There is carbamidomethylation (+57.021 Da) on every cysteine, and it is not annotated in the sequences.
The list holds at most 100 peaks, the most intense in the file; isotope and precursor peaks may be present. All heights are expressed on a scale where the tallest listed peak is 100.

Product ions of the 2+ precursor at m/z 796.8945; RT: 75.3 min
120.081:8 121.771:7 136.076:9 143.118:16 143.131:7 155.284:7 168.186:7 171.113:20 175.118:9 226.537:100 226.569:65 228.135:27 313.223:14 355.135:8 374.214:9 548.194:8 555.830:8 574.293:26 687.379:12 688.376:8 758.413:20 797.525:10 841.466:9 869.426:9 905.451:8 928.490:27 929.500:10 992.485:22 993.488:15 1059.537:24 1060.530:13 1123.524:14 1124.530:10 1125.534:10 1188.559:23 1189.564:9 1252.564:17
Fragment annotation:
175.118 y1 +R
374.214 y4 +AGA
574.293 y6 +AE
687.379 y7 +L
758.413 y8 +A
905.451 y9 +M[Oxidation]
992.485 y10 +S
1123.524 y11 +M
1252.564 y12 +E
171.113 b2 +GL
228.135 b3 +G
928.490 y10-CH4SO
143.118 a2
688.376 y7 iso1
929.500 y10-CH4SO iso1
993.488 y10 iso1
1124.530 y11 iso1
1125.534 y11 iso2
Candidates, best first:
- GLGLEMSM[Oxidation]ALAEAGAR | very high
Modified residues: oxidation on M8; Calculated mass: 1591.7698 Da; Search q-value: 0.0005; Source protein: NAD-binding protein (FOMPIDRAFT_134270, S8G6S7); Position in protein: 101-116; Neutral mass: 1591.774 Da; Residues the ladder does not order: G1-L2, A11-E12, A13-A15

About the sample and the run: organism=Fomitopsis pinicola. Enzyme: trypsin. The mass spectrometer used for acquisition was Orbitrap Exploris 480.